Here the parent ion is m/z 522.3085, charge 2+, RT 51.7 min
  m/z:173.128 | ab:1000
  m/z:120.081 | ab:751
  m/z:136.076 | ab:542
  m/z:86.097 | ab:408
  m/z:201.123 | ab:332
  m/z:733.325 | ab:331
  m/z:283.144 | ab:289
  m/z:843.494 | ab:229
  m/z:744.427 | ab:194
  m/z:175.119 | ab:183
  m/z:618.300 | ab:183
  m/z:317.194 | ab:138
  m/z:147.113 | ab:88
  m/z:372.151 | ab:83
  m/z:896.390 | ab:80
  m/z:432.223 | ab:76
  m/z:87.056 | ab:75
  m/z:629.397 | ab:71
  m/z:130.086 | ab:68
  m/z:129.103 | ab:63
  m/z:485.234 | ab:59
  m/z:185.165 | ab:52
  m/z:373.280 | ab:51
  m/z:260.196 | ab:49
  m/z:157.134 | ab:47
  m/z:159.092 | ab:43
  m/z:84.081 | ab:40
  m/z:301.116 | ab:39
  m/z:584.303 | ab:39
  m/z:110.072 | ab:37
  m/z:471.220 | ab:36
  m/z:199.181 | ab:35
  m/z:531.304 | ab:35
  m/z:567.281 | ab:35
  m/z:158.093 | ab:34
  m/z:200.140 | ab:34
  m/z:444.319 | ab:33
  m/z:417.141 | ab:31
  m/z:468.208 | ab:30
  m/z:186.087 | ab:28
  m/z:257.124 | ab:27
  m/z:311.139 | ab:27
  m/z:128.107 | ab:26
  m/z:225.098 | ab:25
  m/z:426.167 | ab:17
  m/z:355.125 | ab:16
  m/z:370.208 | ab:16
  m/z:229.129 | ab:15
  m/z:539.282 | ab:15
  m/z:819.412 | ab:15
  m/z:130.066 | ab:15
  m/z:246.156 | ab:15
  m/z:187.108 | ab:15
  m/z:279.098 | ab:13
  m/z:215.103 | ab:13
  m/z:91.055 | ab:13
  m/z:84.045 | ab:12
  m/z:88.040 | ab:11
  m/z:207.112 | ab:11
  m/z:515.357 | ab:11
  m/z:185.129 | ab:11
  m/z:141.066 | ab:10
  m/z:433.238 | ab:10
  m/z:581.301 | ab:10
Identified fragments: 173.128 a2; 86.097 imm L/I; 201.123 b2; 843.494 y8; 744.427 y7; 147.113 y1; 372.151 int DNAA; 87.056 imm N; 629.397 y6; 130.086 y1-NH3; 129.103 y1-H2O; 373.280 y3; 260.196 y2; 84.081 imm K-NH3; 301.116 int DNA; 444.319 y4; 257.124 int NAA; 370.208 int NAAL; 88.040 imm D; 515.357 y5
Match: SLVDNAALIK 99%
Theoretical neutral mass: 1042.6023 Da
Bonds covered: 8 of 9
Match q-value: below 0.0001
Measured neutral mass: 1042.602 Da
Order taken from the database: S1-L2

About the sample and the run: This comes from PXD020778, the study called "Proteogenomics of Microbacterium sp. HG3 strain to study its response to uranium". The biological source of the sample is Microbacterium sp. Sample conditions: strain: HG3. The proteins underwent trypsin digestion. Run on Q Exactive HF.